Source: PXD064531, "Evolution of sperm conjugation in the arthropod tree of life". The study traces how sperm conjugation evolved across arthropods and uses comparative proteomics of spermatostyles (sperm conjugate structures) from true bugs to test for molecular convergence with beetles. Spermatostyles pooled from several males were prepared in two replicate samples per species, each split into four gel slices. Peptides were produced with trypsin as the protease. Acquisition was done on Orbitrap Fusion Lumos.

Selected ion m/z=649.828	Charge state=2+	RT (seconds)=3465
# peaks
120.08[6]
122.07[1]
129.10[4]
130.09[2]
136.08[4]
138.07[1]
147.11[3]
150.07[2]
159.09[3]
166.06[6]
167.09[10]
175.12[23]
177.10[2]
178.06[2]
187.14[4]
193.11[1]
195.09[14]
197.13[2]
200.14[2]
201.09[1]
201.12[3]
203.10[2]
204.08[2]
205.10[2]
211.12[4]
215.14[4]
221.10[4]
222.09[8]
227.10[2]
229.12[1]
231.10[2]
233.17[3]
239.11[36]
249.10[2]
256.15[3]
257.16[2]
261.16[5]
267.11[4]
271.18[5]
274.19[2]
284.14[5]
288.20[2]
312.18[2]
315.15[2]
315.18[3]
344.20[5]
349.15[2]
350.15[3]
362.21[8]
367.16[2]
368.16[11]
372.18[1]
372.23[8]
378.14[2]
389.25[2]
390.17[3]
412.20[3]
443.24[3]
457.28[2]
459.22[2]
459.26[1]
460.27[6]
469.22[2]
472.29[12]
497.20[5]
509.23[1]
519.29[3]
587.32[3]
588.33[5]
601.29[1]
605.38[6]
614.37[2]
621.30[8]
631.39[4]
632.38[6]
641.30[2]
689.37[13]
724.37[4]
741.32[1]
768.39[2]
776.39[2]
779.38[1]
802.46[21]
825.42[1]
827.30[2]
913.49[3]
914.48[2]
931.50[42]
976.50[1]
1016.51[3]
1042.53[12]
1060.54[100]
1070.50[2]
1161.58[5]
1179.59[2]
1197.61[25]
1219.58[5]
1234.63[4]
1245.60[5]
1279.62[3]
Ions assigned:
175.12	y1
274.19	y2
460.27	y3
588.33	y4
689.37	y5
802.46	y6
931.50	y7
1060.54	y8
1197.61	y9
239.11	b2
368.16	b3
497.20	b4
257.16	y2-NH3
443.24	y3-NH3
913.49	y7-H2O
914.48	y7-NH3
1042.53	y8-H2O
1179.59	y9-H2O
221.10	b2-H2O
350.15	b3-H2O
211.12	a2
187.14	internal LT-CO
197.13	internal LT-H2O
215.14	internal LT
249.10	internal HE-H2O
267.11	internal HE
315.15	internal QW
372.18	internal EEL
509.23	internal HEEL
159.09	immonium W
Best hit: THEELTQWVR, high, 99%
Modified residues: none | Formula: C57H87N17O18 | Share of listed intensity explained: 59%